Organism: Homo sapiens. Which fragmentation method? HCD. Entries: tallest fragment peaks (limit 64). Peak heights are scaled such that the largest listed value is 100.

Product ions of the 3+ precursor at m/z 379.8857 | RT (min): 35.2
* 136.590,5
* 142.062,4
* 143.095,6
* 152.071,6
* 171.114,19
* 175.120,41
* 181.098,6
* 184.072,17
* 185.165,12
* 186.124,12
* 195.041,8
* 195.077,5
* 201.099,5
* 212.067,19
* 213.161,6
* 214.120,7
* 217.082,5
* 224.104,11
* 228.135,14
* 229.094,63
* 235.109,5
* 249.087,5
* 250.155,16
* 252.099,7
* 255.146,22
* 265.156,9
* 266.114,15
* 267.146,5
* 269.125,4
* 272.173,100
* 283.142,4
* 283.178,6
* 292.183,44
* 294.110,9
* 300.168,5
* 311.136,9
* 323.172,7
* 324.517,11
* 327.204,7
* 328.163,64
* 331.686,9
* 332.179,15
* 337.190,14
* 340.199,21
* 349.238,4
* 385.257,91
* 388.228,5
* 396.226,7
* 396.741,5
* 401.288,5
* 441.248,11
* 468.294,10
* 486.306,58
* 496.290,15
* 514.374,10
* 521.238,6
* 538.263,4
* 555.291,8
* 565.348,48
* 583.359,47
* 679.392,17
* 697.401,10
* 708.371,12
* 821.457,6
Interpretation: NNVINPTLPR [confident]
Modifications: none | Elemental formula: C49H84N16O15 | Precursor error: +4.4 ppm | Source protein: Pancreatic triacylglycerol lipase (PNLIP, P16233) | Position in protein: 421-430 | Organism: Homo sapiens | Measured neutral mass: 1136.635 Da
Fragment assignments: y2 272.173, y3 385.257, b3 328.163, b2 229.094, y4 486.306, y5-18 565.348, y5 583.359, y5^2 292.183, y1 175.120, y2-17 255.146, y6-18^2 340.199, b2-17 212.067, y6-18 679.392, int. IN 228.135, int. VI-28 185.165, int. NV-28 186.124, b4 441.248, y6 697.401, y4-18 468.294, b3-17 311.136, b5 555.291, int. NV 214.120, int. NVI 327.204, int. VI 213.161, y5-18^2 283.178, a3 300.168, y7-18^2 396.741, y2^2 136.590, a2 201.099, b5-17 538.263